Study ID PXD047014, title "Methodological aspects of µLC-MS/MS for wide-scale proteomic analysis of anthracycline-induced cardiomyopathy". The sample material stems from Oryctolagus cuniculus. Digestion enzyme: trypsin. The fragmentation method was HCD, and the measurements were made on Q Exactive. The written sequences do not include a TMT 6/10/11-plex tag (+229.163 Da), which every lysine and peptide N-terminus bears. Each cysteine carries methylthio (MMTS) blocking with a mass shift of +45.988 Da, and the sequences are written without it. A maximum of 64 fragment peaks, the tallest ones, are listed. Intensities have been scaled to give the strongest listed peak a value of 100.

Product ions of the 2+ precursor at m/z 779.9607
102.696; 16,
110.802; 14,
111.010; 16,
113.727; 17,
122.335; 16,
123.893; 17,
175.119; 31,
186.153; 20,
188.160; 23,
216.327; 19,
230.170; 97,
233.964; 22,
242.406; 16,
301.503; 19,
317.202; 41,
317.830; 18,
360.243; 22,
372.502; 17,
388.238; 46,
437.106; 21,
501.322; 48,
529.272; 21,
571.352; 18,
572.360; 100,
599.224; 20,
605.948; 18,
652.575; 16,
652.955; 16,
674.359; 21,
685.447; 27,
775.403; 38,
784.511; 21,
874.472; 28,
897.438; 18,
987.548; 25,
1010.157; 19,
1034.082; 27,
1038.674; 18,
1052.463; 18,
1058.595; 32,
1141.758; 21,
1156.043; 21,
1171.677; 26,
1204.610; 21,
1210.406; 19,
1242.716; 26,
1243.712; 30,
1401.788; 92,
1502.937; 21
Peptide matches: {"SALALVTGAGSGIGR": "very high, 99%"}
Backbone bonds with an ion: 8 of 14
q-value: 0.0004
Source protein: (3R)-3-hydroxyacyl-CoA dehydrogenase (HSD17B8, G1TLN2)
Residues whose order the peaks leave open: G8-G14
Peaks accounted for:
- 175.119: y1
- 230.170: whole tag
- 317.202: b1
- 360.243: a2
- 388.238: b2
- 501.322: b3
- 529.272: y6-NH3
- 572.360: b4
- 674.359: y8
- 685.447: b5
- 775.403: y9
- 784.511: b6
- 874.472: y10
- 987.548: y11
- 1058.595: y12
- 1171.677: y13
- 1242.716: y14
- 1243.712: y14 M+1